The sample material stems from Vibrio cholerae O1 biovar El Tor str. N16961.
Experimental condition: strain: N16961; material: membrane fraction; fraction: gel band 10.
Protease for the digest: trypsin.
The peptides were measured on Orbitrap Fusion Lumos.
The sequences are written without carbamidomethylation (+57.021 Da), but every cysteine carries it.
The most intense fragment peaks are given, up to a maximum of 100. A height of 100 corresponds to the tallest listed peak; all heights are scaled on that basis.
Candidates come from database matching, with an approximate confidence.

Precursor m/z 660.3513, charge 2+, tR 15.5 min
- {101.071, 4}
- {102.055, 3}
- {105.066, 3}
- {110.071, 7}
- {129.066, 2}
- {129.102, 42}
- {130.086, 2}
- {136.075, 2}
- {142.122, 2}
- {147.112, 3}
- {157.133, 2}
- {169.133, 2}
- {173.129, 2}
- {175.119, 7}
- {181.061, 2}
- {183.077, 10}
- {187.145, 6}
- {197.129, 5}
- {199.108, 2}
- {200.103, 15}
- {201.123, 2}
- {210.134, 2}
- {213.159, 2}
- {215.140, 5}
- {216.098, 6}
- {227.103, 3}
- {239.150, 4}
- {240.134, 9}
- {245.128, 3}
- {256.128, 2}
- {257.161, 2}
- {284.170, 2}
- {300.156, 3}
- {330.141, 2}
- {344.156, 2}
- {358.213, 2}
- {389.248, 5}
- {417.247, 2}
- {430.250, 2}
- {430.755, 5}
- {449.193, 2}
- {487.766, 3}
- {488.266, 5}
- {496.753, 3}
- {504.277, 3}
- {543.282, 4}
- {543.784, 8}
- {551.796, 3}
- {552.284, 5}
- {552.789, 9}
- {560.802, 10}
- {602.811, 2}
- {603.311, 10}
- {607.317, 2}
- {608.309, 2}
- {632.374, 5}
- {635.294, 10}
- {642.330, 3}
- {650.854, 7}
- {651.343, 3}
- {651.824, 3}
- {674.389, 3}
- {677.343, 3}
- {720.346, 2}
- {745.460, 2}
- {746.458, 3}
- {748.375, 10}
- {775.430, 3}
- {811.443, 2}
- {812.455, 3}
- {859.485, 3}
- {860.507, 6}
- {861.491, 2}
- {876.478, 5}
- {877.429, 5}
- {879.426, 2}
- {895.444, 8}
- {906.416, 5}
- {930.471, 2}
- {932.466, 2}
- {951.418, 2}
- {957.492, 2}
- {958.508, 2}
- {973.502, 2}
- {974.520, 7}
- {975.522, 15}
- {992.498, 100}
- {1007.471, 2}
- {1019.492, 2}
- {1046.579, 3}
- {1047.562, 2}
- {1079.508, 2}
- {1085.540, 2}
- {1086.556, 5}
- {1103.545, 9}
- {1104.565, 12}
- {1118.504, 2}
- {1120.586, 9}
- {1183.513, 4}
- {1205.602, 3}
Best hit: AQKPFISVNCR (0.99)
Calculated monoisotopic mass: 1318.6816 Da; Share of listed intensity explained: 38%; Cleavages seen: 7 of 10; Protein match: Sigma-54 dependent transcriptional regulator (VC_0665, Q9KU59); Species: Vibrio cholerae; Neutral mass: 1318.688 Da
Fragment ions: 175.119 [y1], 449.193 [y3], 635.294 [y5], 748.375 [y6], 895.444 [y7], 992.498 [y8], 496.753 [y8^2], 1120.586 [y9], 560.802 [y9^2], 200.103 [b2], 877.429 [y7-H2O], 551.796 [y9-H2O^2], 552.284 [y9-NH3^2], 183.077 [b2-NH3], 651.343 [p-H2O^2], 358.213 [int(PFI)], 101.071 [Q immonium]
Probable co-eluting peptide: LTEDNIKDTLR [z=2] - 215.140 [b2], 389.248 [y3], 504.277 [y4], 632.374 [y5], 745.460 [y6]